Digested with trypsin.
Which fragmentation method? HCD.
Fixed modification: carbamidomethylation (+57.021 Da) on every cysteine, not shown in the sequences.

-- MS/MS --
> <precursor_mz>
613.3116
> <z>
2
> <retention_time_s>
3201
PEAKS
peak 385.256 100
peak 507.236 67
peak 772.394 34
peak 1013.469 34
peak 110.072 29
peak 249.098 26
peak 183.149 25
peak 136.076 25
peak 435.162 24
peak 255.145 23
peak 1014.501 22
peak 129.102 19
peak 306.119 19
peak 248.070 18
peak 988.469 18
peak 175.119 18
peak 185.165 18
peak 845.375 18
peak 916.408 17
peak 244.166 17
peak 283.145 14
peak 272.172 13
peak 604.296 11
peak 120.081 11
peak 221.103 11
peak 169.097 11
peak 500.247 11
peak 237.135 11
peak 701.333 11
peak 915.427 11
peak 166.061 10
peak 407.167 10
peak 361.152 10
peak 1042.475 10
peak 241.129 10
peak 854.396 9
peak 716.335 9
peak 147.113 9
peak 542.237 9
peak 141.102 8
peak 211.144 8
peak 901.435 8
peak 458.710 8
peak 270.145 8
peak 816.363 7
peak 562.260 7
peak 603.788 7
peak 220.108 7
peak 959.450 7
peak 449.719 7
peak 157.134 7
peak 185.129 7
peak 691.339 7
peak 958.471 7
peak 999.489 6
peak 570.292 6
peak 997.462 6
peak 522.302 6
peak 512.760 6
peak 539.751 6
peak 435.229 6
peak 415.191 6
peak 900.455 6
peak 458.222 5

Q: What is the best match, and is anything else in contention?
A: LVPAECHLMR [near certain, 99%]

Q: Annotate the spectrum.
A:
110.072	immonium H
175.119	y1
185.165	a2
458.710	y7^2+
507.236	y8^2+
716.335	y5
845.375	y6
916.408	y7
1013.469	y8

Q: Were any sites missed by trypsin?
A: Count: 0.

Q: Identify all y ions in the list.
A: y1, y5, y6, y7 and y8.